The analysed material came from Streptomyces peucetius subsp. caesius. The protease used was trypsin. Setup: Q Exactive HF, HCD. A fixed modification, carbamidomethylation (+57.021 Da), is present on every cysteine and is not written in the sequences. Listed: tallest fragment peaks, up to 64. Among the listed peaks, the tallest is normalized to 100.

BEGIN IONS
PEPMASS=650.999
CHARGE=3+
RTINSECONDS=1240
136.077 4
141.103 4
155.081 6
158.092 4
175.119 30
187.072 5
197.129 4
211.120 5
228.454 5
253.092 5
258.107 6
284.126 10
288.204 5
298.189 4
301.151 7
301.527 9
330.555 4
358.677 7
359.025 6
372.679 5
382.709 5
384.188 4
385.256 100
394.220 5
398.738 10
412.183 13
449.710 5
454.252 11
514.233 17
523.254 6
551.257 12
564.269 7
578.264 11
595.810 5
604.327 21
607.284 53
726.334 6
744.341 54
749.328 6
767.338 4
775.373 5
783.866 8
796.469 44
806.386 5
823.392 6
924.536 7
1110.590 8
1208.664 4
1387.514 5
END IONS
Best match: ARTYDHPGEQPAKDPIR
Est. probability: 0.99
Also possible: none in contention
Molecular formula: C84H131N27O27
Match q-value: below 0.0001
Order not fixed by the main ion series: A1-D5, P11-D14
Ions assigned: 136.08 [imm. Y]; 155.08 [internal-PG]; 158.09 [y1-NH3]; 175.12 [y1]; 187.07 [internal-GE]; 211.12 [b2-NH3]; 253.09 [internal-DH]; 258.11 [internal-EQ]; 284.13 [internal-PGE]; 288.20 [y2]; 372.68 [b6 2+]; 385.26 [y3]; 398.74 [y7 2+]; 412.18 [internal-PGEQ]; 449.71 [b8 2+]; 454.25 [y8-NH3 2+]; 514.23 [b9 2+]; 578.26 [b10 2+]; 595.81 [y11-NH3 2+]; 604.33 [y11 2+]; 607.28 [b5]; 726.33 [b6-H2O]; 744.34 [b6]; 783.87 [b14 2+]; 796.47 [y7]; 823.39 [b7-H2O]; 924.54 [y8]; 1110.59 [y10]